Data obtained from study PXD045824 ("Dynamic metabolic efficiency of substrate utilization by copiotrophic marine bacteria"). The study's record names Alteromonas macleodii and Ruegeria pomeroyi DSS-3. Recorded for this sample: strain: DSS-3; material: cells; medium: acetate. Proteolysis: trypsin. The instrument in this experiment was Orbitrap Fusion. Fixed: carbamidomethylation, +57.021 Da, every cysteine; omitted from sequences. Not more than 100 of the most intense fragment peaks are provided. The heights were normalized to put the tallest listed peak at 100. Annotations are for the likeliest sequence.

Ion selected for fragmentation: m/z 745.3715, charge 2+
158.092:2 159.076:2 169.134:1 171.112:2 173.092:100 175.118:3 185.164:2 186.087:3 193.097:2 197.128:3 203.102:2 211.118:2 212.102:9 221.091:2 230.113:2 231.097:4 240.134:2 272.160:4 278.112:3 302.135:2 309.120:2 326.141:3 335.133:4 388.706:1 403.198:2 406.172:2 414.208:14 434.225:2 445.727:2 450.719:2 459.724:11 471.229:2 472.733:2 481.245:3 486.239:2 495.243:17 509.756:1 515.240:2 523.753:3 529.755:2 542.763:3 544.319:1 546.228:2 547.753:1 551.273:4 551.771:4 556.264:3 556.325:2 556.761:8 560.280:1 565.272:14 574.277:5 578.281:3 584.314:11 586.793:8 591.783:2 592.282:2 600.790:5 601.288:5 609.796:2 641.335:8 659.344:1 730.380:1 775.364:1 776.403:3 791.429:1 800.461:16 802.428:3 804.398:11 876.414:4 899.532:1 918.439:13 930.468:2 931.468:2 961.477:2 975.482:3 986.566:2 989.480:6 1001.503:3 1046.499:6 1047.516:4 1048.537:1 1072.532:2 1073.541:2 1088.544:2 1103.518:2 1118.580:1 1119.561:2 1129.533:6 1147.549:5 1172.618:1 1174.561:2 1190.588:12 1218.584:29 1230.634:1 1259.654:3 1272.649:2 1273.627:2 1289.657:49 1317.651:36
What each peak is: {"173.092": "y2 +PG", "272.160": "y3 +V", "414.208": "b4", "471.229": "b5 +G", "584.314": "b6 +I", "641.335": "b7 +G", "804.398": "b8 +Y", "918.439": "b9 +N", "459.724": "b9++", "989.480": "b10 +A", "495.243": "b10++", "1046.499": "b11 +G", "523.753": "b11++", "1147.549": "b12 +T", "574.277": "b12++", "1218.584": "b13 +A", "609.796": "b13++", "1317.651": "b14 +V", "1001.503": "y11-H2O", "211.118": "b2-NH3", "450.719": "b9-H2O++", "486.239": "b10-H2O++", "515.240": "b11-NH3++", "1129.533": "b12-H2O", "565.272": "b12-H2O++", "600.790": "b13-H2O++", "601.288": "b13-NH3++", "776.403": "a8", "961.477": "a10", "1190.588": "a13", "1289.657": "a14", "158.092": "int(NA-CO)", "159.076": "int(GT)", "169.134": "int(VP-CO)", "171.112": "int(GI)", "186.087": "int(NA)", "193.097": "int(GY-CO)", "197.128": "int(VP)", "212.102": "int(AGT-H2O)", "221.091": "int(GY)", "230.113": "int(AGT)", "278.112": "int(YN)", "335.133": "int(GYN)", "406.172": "int(GYNA)"}
Call: ARADGIGYNAGTAVPG
Conf.: 99%
Mods: none | Elemental formula: C63H100N20O22 | Share of listed intensity explained: 75% | Protein match: Tellurite resistance protein (SPO2986, Q5LP64) | Position in protein: 381-396 | Order not fixed by the main ion series: A1-D4, P15-G16